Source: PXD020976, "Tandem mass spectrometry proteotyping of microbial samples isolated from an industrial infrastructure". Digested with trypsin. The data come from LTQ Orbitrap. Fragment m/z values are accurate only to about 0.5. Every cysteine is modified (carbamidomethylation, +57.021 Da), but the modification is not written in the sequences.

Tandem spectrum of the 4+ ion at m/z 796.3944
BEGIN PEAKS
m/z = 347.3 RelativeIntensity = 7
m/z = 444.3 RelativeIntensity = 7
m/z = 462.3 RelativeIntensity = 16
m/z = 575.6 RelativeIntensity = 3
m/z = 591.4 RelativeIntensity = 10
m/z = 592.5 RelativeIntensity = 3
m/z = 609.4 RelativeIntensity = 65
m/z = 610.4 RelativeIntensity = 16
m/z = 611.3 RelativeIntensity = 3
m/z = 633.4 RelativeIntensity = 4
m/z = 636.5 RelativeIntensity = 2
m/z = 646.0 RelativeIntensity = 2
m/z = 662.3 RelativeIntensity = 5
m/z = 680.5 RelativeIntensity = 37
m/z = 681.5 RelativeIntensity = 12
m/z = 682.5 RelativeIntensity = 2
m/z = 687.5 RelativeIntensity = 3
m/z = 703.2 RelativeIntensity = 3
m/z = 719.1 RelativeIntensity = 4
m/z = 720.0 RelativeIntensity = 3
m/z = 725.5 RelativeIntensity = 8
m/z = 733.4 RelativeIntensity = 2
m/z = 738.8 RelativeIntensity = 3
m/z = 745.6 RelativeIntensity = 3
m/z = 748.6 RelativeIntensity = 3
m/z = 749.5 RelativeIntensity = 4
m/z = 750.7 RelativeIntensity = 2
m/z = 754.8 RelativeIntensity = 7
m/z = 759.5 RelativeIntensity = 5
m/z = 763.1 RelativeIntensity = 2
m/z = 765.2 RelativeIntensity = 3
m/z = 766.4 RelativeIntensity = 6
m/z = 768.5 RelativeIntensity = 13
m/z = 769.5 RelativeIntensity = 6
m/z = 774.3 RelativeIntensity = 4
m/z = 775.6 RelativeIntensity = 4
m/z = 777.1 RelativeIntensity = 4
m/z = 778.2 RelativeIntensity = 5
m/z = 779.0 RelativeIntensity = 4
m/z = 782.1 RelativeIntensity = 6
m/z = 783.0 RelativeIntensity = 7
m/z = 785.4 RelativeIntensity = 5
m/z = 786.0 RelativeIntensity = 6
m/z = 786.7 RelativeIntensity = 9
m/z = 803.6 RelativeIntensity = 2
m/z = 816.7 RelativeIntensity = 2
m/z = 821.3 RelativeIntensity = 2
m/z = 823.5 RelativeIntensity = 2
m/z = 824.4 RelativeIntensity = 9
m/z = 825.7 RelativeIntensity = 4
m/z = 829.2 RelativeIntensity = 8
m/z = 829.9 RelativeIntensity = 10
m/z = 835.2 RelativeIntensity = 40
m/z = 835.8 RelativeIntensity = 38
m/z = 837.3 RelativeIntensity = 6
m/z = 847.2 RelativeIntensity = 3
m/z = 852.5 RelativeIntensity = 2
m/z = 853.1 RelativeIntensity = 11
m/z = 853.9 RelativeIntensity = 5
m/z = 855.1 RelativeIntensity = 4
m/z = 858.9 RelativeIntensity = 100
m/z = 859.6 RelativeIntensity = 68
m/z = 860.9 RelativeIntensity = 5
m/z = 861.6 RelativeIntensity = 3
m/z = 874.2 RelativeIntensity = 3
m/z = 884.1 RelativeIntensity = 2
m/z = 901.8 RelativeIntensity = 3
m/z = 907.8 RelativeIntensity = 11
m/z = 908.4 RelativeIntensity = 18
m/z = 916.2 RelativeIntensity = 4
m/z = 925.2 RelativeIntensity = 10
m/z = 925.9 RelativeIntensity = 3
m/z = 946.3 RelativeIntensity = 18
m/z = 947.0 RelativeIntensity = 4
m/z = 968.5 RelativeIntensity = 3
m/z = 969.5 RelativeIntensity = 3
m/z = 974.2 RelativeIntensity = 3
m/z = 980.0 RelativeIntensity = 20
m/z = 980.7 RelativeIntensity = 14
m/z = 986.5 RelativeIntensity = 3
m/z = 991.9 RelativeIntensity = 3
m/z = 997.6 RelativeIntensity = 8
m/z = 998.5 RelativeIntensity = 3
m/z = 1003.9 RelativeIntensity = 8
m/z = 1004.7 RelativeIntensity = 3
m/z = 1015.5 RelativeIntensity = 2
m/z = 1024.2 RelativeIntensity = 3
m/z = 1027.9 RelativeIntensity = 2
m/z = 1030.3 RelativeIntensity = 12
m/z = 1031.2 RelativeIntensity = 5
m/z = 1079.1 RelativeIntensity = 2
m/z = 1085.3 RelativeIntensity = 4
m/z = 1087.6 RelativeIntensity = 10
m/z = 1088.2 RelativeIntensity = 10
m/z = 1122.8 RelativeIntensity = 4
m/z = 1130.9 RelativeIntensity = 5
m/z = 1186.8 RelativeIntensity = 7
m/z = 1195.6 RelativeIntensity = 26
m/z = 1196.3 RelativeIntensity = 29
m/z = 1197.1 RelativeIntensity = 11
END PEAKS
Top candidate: EYDPEIKDIADFVANKPIDSELAFDTAR (confident, 99%)
Elemental formula: C142H216N34O49; Intensity explained: 46%; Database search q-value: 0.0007; Source protein: 2-methylcitrate dehydratase (LEL_07202, A0A168FI10)
Ions assigned: b23+++ at 858.9 | y5 at 609.4 | b22+++ at 835.2 | y6 at 680.5 | b21++ at 1195.6 | b26+++ at 980.0 | b25+++ at 946.3 | y4 at 462.3 | y5 isotope at 610.4 | b13++ at 768.5 | y6 isotope at 681.5 | b18++ at 1030.3 | y5-H2O at 591.4 | b19++ at 1087.6 | b16++ at 925.2 | y15++ at 824.4 | b27+++ at 1003.9 | y3 at 347.3 | y5-H2O isotope at 592.5